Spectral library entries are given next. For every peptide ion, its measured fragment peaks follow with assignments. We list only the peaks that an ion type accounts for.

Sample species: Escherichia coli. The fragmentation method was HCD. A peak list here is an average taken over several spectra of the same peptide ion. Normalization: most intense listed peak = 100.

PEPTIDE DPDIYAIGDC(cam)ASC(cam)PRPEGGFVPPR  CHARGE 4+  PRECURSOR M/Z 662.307
955.500 25% = y9
929.919 20% = y17++
843.894 24% = y15++
788.382 40% = b7
763.879 47% = y14++
728.361 86% = y13++
684.845 22% = y12++
675.297 100% = b6
604.830 56% = y11++
604.260 31% = b5
560.272 12% = internal PDIYA
489.233 9% = internal PDIY
468.292 11% = y4
463.219 11% = internal DIYA
441.197 33% = b4
413.203 20% = a4
369.224 69% = y3
352.198 24% = y3-NH3
333.086 11% = internal GDC(cam)
328.114 69% = b3
326.171 21% = internal PDI
286.139 14% = internal IGD
272.172 10% = y2
244.093 22% = internal EGG
235.107 11% = internal YA
213.087 34% = b2
185.092 12% = a2
Probability correct: 0.99

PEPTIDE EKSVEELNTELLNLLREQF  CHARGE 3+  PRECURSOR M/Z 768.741
1272.641 22% = b11
1159.556 34% = b10
1145.678 19% = y9
1142.542 11% = b10-H2O isotope
1141.544 10% = b10-H2O
1032.592 44% = y8
1030.513 11% = b9
1015.567 16% = y8-NH3
1012.505 11% = b9-H2O
929.467 13% = b8
919.507 100% = y7
902.481 26% = y7-NH3
815.424 16% = b7
805.463 35% = y6
702.337 11% = b6
692.377 73% = y5
579.291 51% = y4
562.267 16% = y4-NH3
527.290 17% = internal LREQ
506.755 11% = b9-H2O++
240.136 26% = b2-H2O
166.088 26% = y1
Probability correct: 0.99

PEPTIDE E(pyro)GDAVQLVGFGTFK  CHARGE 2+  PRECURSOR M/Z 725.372
996.552 30% = y9
979.528 28% = y9-NH3
978.542 8% = y9-H2O
868.493 36% = y8
755.409 42% = y7
695.336 19% = b7
656.341 73% = y6
638.333 7% = y6-H2O
599.319 11% = y5
582.251 17% = b6
489.775 7% = y9-H2O++
454.194 53% = b5
452.251 20% = y4
434.240 6% = y4-H2O
426.198 48% = a5
395.227 8% = y3
355.125 100% = b4
327.130 52% = a4
294.181 16% = y2
284.088 39% = b3
242.150 8% = internal QL
228.135 11% = internal VQ
213.160 6% = internal LV
185.165 10% = internal LV-CO
171.113 6% = internal AV
147.113 12% = y1
143.118 7% = internal AV-CO
129.102 11% = y1-H2O
120.081 26% = Imm-F
101.072 6% = Imm-Q
Probability correct: 0.99

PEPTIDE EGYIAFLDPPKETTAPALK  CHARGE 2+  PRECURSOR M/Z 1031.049
1527.842 8% = y14
1380.773 8% = y13
1267.693 17% = y12
1152.664 100% = y11
909.435 7% = b8
681.325 14% = b6
576.835 22% = y11++
534.257 15% = b5
516.245 15% = b5-H2O
506.262 10% = a5
463.219 10% = b4
445.211 13% = b4-H2O
435.224 8% = a4
428.288 30% = y4
350.135 41% = b3
260.197 10% = y2
258.145 7% = internal KE
219.113 8% = internal AF
187.071 8% = b2
147.113 10% = y1
Probability correct: 0.99